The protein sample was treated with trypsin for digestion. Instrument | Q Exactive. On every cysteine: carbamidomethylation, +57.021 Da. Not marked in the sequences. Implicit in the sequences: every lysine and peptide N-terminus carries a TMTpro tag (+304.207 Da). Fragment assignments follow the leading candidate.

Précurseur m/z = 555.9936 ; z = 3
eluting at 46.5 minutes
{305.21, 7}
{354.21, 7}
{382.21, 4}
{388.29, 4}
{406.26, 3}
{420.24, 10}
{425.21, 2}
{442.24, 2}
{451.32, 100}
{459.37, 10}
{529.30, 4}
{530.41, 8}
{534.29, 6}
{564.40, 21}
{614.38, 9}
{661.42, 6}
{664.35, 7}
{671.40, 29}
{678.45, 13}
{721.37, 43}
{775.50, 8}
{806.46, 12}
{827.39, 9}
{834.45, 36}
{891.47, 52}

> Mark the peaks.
[(305.21, "intact tag"), (382.21, "int LGPN"), (406.26, "b1"), (451.32, "y1"), (564.40, "y2"), (661.42, "y3-NH3"), (664.35, "b3"), (678.45, "y3"), (721.37, "b4"), (775.50, "y4"), (806.46, "a5"), (834.45, "b5"), (891.47, "b6")]

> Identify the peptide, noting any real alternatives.
TEEGLGPNIK
Est. probability: 0.99
Other possibilities: -

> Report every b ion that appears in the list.
b1, b3, b4, b5 and b6.

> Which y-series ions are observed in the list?
y1, y2, y3 and y4.